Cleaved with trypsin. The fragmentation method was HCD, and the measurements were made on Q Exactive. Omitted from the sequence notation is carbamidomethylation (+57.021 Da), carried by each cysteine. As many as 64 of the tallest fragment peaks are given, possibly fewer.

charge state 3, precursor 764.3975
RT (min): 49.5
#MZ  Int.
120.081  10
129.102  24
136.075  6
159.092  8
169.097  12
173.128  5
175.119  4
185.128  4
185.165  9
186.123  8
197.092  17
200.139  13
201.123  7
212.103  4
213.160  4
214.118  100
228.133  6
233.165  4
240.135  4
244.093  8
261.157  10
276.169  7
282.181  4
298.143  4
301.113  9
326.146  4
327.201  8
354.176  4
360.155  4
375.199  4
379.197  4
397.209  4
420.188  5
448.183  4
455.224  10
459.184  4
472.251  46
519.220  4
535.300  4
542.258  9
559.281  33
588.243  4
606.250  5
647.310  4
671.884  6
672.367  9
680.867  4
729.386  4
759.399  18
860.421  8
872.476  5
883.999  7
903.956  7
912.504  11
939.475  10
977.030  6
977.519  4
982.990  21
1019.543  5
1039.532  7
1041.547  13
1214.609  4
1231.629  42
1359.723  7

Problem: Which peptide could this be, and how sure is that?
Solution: VNISAGDQFKPDFLSISPNNK (0.99)

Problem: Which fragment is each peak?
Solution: 120.081 imm F, 129.102 y1-H2O, 173.128 int. IS-CO, 186.123 a2, 197.092 b2-NH3, 200.139 int. NI-CO, 201.123 int. IS, 212.103 int. PN, 214.118 b2, 228.133 int. NI, 244.093 int. DQ, 261.157 y2, 276.169 int. FK, 301.113 int. GDQ, 326.146 int. PNN, 327.201 b3, 360.155 int. PDF, 375.199 y3, 397.209 b4-NH3, 448.183 int. GDQF, 455.224 y4-NH3, 472.251 y4, 542.258 y5-NH3, 559.281 y5, 672.367 y6, 759.399 y7, 872.476 y8, 903.956 y16++, 939.475 y17++, 982.990 y18++, 1019.543 y9, 1039.532 y19++, 1214.609 y11-NH3, 1231.629 y11, 1359.723 y12

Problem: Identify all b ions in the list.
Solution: b2 and b3.

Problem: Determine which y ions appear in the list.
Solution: y2, y3, y4, y5, y6, y7, y8, y9, y11, y12, y16, y17, y18 and y19.

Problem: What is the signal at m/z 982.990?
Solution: m/z 982.990 is y18++: the last 18 residues (SAGDQFKPDFLSISPNNK), charge 2+.

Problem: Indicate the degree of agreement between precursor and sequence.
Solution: The mass error is +4.9 ppm, as the calculated m/z is 764.3937.